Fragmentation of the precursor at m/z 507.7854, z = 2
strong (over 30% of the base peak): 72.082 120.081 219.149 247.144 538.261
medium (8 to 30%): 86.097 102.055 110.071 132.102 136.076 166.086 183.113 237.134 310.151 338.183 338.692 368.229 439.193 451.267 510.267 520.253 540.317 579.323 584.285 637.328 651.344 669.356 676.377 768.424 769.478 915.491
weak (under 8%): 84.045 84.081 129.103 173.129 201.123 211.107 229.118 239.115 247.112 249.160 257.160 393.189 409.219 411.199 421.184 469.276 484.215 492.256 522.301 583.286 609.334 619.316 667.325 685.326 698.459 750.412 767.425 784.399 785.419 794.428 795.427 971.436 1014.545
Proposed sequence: VFVEATHVL, probability 99%
Mods: none; Chemical formula: C48H75N11O13; Calculated mass: 1013.5546 Da; Cleavages seen: 8 of 8; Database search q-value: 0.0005; Taxon: Homo sapiens; Order not shown by the fragments: none
Marked peaks: 219.149 a2, 120.081 imm(F), 72.082 imm(V), 247.144 b2, 86.097 imm(L/I), 768.424 y7, 669.356 y6, 368.229 y3, 102.055 imm(E), 540.317 y5, 651.344 y6-H2O, 439.193 internal EATH, 110.071 imm(H), 237.134 internal HV, 132.102 y1, 451.267 y4-H2O, 338.183 internal THV, 915.491 y8, 310.151 internal ATH, 201.123 internal VE-CO, 409.219 internal ATHV, 239.115 internal TH, 469.276 y4, 522.301 y5-H2O, 229.118 internal VE, 84.045 imm(E-H2O), 211.107 internal VE-H2O, 784.399 b7, 750.412 y7-H2O

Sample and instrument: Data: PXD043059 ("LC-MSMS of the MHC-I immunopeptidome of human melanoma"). Material from Homo sapiens was analysed. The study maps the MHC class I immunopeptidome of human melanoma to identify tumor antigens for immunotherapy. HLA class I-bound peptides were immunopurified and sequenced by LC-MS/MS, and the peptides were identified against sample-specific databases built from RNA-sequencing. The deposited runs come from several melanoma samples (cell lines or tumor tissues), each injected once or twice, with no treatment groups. Sample details: extract: MHC class I immunoprecipitated peptides. Digestion enzyme: none used. Spectrometer: orbitrap.